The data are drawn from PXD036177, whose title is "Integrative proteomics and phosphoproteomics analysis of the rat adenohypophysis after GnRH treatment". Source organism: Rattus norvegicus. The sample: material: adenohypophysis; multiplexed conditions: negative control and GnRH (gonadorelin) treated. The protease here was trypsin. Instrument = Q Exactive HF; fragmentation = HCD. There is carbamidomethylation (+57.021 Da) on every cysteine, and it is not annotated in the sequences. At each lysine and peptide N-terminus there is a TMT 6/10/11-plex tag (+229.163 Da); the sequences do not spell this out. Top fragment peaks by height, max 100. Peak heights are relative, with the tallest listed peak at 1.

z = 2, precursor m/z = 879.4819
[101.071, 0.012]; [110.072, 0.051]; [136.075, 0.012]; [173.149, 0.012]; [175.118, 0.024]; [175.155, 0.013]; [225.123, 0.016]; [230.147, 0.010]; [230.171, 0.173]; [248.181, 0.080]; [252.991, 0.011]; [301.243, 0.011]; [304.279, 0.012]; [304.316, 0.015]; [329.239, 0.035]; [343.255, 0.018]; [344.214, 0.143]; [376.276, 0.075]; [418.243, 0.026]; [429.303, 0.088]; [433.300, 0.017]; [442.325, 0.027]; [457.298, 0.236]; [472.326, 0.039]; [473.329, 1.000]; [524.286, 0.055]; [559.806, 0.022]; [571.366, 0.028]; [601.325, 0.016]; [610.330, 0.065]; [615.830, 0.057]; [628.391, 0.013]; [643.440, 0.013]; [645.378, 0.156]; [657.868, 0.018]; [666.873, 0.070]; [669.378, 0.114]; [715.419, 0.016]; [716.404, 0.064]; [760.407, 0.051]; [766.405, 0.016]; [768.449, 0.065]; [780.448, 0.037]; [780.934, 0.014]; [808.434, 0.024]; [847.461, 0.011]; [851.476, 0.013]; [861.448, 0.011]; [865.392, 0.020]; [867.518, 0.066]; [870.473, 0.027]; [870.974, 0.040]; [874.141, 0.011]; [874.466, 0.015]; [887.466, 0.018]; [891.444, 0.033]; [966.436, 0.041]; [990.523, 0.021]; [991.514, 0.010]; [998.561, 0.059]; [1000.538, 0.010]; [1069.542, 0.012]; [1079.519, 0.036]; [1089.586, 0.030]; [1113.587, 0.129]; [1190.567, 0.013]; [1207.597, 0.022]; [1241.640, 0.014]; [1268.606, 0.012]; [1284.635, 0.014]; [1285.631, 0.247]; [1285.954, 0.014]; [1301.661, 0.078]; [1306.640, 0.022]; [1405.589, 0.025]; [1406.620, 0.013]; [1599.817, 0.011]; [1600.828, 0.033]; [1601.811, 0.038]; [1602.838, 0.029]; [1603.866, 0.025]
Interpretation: NLPDVVMN[Deamidated]GDPK (99%)
Elemental formula: C71[13C]8H130N16[15N]2O24S | Calculated monoisotopic mass: 1756.9435 Da | Error: +3.3 ppm | Backbone bonds with an ion: 9 of 11 | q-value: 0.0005 | Protein match: Cysteine desulfurase (Nfs1, Q99P39) | Residues: 330-341 | Observed mass: 1756.949 Da
Peak identities: 376.28: y1, 473.33: y2, 645.38: y4, 760.41: y5, 891.44: y6, 990.52: y7, 1089.59: y8, 1301.66: y10, 344.21: b1, 457.30: b2, 669.38: b4, 768.45: b5, 867.52: b6, 998.56: b7, 1113.59: b8, 1285.63: b10, 1284.64: y10-NH3, 1268.61: b10-NH3, 429.30: a2, 870.47: p-H2O²⁺, 870.97: p-NH3²⁺, 230.17: tag ion